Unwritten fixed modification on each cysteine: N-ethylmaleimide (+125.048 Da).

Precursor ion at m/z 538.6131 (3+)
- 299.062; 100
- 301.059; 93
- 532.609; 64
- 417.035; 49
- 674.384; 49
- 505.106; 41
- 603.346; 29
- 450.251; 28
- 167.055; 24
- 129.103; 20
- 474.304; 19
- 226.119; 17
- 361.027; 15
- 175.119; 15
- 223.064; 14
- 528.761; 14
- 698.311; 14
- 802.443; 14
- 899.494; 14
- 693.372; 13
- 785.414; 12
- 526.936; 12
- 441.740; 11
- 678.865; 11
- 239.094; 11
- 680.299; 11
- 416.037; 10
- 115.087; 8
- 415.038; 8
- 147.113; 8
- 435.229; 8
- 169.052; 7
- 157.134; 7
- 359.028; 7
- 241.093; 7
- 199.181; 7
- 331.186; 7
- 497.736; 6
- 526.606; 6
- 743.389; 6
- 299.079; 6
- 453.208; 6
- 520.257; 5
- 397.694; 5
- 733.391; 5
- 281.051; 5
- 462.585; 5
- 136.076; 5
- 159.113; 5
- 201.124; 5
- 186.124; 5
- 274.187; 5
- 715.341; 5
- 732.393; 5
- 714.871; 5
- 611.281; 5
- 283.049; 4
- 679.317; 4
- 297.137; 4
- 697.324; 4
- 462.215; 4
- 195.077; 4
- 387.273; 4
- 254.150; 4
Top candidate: QEGKGQSPQAESLVR
Confidence: 99%
Bonds covered: 10 of 14
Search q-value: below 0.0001
Protein: Vinculin (Vinc, O46037)
Position in protein: 339-353
Taxon: Drosophila melanogaster
Identified fragments:
175.119  y1
274.187  y2
387.273  y3
474.304  y4
603.346  y5
674.384  y6
802.443  y7
899.494  y8
450.251  y8++
678.865  y13++
743.389  y14++
715.341  b7
785.414  y7-NH3
441.740  y8-NH3++
611.281  b6-NH3
697.324  b7-H2O
698.311  b7-NH3
397.694  b8-H2O++
462.215  b9-NH3++
497.736  b10-NH3++
532.609  p-H2O+++

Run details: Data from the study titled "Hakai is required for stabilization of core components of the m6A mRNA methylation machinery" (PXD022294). The sample was obtained from Drosophila melanogaster. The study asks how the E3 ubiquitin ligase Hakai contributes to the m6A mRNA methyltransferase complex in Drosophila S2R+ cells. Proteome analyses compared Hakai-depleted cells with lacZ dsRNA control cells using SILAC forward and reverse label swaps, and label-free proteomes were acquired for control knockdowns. Conditions of this sample: strain: S2R+; material: cells; genotype: control knockdown (lacZ dsRNA). Digestion enzyme: trypsin. Instrument: Q Exactive Plus (fragmentation by HCD).